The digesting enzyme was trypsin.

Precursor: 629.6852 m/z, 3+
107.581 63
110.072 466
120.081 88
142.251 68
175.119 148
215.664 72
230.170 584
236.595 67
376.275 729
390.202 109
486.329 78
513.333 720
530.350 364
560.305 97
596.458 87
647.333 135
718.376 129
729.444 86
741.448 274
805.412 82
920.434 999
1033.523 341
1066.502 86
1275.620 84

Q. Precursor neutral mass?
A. First m/z − 1.00728, then × 3: 1886.034 Da.

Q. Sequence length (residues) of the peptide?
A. 13 residues.

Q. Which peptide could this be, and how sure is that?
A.
- (tmt)-C(cam)LGSASDLLEVHK(tmt) (prob. 0.99)

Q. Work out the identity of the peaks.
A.
b7: 920.434
y1: 376.275
y2: 513.333
whole tag: 230.170
imm(H): 110.072
b8: 1033.523
y4: 741.448
b4: 647.333
b5: 718.376
b1: 390.202
b3: 560.305
b6: 805.412

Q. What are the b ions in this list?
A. b1, b3, b4, b5, b6, b7 and b8.

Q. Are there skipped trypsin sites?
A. No, none.

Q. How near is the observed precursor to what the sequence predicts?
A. Since the calculated m/z is 629.6852, the error works out to 0.0 ppm.